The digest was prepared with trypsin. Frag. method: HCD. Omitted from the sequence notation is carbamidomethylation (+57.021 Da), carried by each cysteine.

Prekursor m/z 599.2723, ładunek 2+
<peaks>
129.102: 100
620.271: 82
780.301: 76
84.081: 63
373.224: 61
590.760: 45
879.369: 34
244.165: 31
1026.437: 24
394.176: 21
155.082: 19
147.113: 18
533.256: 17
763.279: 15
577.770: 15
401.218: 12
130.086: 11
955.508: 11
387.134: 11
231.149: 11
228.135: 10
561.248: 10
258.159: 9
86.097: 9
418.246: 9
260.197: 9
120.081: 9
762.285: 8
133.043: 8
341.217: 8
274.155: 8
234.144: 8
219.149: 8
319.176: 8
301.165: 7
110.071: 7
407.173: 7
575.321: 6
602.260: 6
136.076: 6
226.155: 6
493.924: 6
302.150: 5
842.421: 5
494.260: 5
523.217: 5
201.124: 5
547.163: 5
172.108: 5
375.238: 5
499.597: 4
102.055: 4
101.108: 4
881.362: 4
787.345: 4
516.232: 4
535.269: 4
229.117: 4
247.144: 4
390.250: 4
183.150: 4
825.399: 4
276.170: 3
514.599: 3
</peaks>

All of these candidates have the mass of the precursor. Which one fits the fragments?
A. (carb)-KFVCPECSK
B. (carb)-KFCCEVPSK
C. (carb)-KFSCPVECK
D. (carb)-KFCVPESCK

The answer is A.

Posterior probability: 99%
Annotated peaks:
- y1-H2O+, 129.102
- y5+, 620.271
- y6+, 780.301
- immonium K-NH3, 84.081
- parent-NH3++, 590.760
- y7+, 879.369
- y8+, 1026.437
- y3+, 394.176
- y1+, 147.113
- y6-NH3+, 763.279
- b3-NH3+, 401.218
- y1-NH3+, 130.086
- int(CPE), 387.134
- b4-NH3+, 561.248
- b3+, 418.246
- immonium F, 120.081
- y6-H2O+, 762.285
- immonium C(cam), 133.043
- y2+, 234.144
- int(FV-CO), 219.149
- b2+, 319.176
- b2-H2O+, 301.165
- int(FVC), 407.173
- y5-H2O+, 602.260
- b2-NH3+, 302.150
- y4+, 523.217
- int(CPEC), 547.163
- b1+, 172.108
- immonium E, 102.055
- immonium K, 101.108
- b6-NH3+, 787.345
- int(FV), 247.144
- a3+, 390.250